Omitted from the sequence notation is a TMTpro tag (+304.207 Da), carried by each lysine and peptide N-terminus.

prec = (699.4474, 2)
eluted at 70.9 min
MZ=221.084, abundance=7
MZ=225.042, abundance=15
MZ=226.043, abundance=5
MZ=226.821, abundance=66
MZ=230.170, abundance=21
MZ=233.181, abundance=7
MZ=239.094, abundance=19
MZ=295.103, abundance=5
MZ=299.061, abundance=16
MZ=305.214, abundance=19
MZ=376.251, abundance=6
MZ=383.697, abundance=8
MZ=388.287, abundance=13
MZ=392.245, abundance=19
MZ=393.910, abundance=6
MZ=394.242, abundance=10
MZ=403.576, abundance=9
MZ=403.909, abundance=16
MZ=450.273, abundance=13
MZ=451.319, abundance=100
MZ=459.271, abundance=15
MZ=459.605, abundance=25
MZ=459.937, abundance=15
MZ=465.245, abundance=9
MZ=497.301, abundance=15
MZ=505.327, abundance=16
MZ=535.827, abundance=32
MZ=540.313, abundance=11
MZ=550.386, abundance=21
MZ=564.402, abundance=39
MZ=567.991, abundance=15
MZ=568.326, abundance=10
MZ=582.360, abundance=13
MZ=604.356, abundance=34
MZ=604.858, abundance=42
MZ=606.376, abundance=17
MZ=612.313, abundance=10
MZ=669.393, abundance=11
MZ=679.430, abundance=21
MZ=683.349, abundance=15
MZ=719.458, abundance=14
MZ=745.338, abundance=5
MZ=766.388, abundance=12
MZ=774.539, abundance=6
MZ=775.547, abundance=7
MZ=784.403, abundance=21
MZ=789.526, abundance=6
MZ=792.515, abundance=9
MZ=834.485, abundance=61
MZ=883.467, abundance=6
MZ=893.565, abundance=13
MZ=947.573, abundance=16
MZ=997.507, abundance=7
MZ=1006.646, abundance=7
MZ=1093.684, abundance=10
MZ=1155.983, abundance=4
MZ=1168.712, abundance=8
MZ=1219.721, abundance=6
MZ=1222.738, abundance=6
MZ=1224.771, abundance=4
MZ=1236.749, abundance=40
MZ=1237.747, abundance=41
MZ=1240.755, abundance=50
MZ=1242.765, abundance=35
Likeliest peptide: SITLDIK
P(correct): 99%
PTMs: only the fixed ones
Formula: C51[13C]14H114N10[15N]4O18
Calculated monoisotopic mass: 1396.8787 Da
Mass error: +1.1 ppm
Matched intensity: 30%
Bond coverage: 6 of 6
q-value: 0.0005
Organism: Bdellovibrio bacteriovorus
Measured neutral mass: 1396.880 Da
Annotation: cleaved tag = 305.214, b1+ = 392.245, y1+ = 451.319, b2+ = 505.327, y2+ = 564.402, b3+ = 606.376, y3+ = 679.430, b4+ = 719.458, y4+ = 792.515, b5+ = 834.485, y5+ = 893.565, b6+ = 947.573, y6+ = 1006.646

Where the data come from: Sample species: Bdellovibrio bacteriovorus HD100. Recorded for this sample: strain: HD100 and K-12 MG1655; material: cell pellet; genotype: wild type; medium: Ca/HEPES buffer. For digestion, trypsin was used. Instrument for these spectra: Orbitrap Fusion Lumos.